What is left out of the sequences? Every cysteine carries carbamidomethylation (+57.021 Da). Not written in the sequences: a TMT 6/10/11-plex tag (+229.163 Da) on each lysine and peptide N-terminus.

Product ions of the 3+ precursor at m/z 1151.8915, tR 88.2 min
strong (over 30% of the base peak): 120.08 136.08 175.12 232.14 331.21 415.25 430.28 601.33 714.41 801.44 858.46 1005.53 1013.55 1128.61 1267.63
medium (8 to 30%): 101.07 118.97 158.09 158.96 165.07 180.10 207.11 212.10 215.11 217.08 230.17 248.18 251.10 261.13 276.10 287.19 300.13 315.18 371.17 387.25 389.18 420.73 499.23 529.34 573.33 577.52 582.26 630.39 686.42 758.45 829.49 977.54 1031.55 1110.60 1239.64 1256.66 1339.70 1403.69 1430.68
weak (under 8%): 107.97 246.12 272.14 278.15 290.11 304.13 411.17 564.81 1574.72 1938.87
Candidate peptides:
* GQWLSGFFDYGSFSEIM[Oxidation]QPW[Oxidation]AQTVVVGR | high, 90%
Modified residues: oxidation on M17 and oxidation on W20
Elemental formula: C157[13C]4H230N37[15N]O45S
Monoisotopic mass: 3452.6703 Da
Precursor mass error: -5.1 ppm
Explained intensity: 85%
Precursor neutral mass: 3452.653 Da
Order taken from the database: F8-D9, G11-I16
Marked peaks:
101.07 imm(Q)
120.08 imm(F)
136.08 imm(Y)
158.09 y1-NH3
175.12 y1
215.11 y2-NH3
217.08 internal-SE
230.17 cleaved tag
232.14 y2
261.13 internal-IM[Oxidation]
272.14 internal-PW[Oxidation]-CO
276.10 internal-M[Oxidation]Q
287.19 b1
300.13 internal-PW[Oxidation]
331.21 y3
371.17 internal-PW[Oxidation]A
387.25 a2
389.18 internal-IM[Oxidation]Q
415.25 b2
430.28 y4
499.23 internal-QPW[Oxidation]A
529.34 y5
564.81 y10(2+)
573.33 a3
601.33 b3
630.39 y6
686.42 a4
714.41 b4
758.45 y7
801.44 b5
829.49 y8
858.46 b6
977.54 a7
1005.53 b7
1013.55 y9-H2O
1031.55 y9
1110.60 y10-H2O
1128.61 y10
1239.64 y11-NH3
1256.66 y11
1267.63 b9
1339.70 y12-CH4SO
1403.69 y12
1430.68 b10

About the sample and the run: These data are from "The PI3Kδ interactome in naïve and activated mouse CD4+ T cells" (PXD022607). The biological source of the sample is Mus musculus. Sample details: material: CD4+ T cell blasts; extract: streptavidin affinity purification; mixed: p110δ-AviTag vs control pull-down, unstimulated vs TCR-stimulated. Enzyme: trypsin. Note that the data were acquired on Q Exactive Plus with HCD fragmentation.